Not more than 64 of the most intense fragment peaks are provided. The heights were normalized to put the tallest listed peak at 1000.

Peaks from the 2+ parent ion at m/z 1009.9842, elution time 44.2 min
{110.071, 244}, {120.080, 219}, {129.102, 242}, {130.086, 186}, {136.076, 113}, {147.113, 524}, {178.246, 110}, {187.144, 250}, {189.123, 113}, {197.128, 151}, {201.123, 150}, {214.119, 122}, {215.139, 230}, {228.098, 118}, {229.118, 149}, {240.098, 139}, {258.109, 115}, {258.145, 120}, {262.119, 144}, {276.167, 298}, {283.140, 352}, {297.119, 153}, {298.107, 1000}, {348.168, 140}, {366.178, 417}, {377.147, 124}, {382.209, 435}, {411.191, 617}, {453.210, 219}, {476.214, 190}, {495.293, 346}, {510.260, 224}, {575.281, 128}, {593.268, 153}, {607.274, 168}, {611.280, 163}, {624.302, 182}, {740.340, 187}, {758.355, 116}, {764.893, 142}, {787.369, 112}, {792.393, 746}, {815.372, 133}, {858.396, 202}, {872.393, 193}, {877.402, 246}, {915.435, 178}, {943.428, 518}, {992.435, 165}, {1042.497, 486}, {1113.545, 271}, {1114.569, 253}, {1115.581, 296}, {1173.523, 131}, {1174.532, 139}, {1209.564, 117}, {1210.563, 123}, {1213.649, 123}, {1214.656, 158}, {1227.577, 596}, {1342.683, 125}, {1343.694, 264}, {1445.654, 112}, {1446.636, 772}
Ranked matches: {"DLHSGTFGGAVANPANVLC(+47.98)K": "very likely"}
Modified residues: trioxidation on C19; Molecular formula: C85H135N25O30S; Calculated monoisotopic mass: 2017.9527 Da; Error: +0.5 ppm; Cleavages seen: 15 of 19; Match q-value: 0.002; Order not shown by the fragments: D1-L2, G5-T6, A12-N13, P14-A15
Peak labels: {"147.113": "y1", "298.107": "y2", "411.191": "y3", "510.260": "y4", "624.302": "y5", "792.393": "y7", "229.118": "b2", "366.178": "b3", "453.210": "b4", "611.280": "b6", "758.355": "b7", "815.372": "b8", "872.393": "b9", "943.428": "b10", "1042.497": "b11", "1227.577": "b13", "129.102": "y1-H2O", "130.086": "y1-NH3", "607.274": "y5-NH3", "348.168": "b3-H2O", "593.268": "b6-H2O", "740.340": "b7-H2O", "1209.564": "b13-H2O", "201.123": "a2", "787.369": "a8", "915.435": "a10", "214.119": "internal NV", "262.119": "internal FGG", "283.140": "internal ANP", "382.209": "internal VANP", "495.293": "internal PANVL", "110.071": "H immonium", "120.080": "F immonium", "1210.563": "b13-H2O 13C"}

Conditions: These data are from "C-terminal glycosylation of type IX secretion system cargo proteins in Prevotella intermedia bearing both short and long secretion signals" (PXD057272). Sampled organism(s): Prevotella intermedia ATCC 25611 = DSM 20706. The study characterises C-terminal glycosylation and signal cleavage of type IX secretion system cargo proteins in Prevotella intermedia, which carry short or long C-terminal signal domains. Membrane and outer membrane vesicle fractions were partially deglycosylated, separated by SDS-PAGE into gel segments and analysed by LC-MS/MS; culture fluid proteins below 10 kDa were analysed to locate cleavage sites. Sample conditions: strain: ATCC 25611; medium: brain-heart infusion and tryptic soy broth with hemin, vitamin K and cysteine; time: 24 h growth. Digestion was done with trypsin. The experiment used Orbitrap Fusion Lumos as its mass spectrometer.